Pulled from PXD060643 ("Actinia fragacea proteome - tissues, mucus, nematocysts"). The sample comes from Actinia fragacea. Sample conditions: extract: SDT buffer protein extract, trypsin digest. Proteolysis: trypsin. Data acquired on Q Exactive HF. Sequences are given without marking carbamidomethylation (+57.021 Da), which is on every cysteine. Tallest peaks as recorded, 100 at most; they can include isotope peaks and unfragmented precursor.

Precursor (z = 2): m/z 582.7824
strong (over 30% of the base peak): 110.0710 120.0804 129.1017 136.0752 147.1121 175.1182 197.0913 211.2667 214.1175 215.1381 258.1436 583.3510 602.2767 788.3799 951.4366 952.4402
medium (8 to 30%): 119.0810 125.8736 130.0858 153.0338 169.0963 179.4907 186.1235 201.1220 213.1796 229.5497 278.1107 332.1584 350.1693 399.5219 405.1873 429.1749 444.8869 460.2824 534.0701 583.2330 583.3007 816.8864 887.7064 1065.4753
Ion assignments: 147.11 -> y1; 602.28 -> y4; 788.38 -> y6; 951.44 -> y7; 1065.48 -> y8; 214.12 -> b2; 129.10 -> y1-H2O; 130.09 -> y1-NH3; 258.14 -> y2-H2O; 197.09 -> b2-NH3; 186.12 -> a2; 332.16 -> int YSV-H2O; 350.17 -> int YSV; 136.08 -> imm. Y; 952.44 -> y7 isotope
Possible identities: {"VNYSVYYEK": "99%"}
PTMs: none
Molecular formula: C55H77N11O17
Monoisotopic mass: 1163.5499 Da
Error: +0.3 ppm
Matched intensity: 48%
Backbone bonds with an ion: 5 of 8
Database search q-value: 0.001
Protein: Probable caffeoyl-CoA O-methyltransferase 1 (LOC116287643, A0A6P8H3R2)
Stretches of unproven order: S4-V5, Y6-E8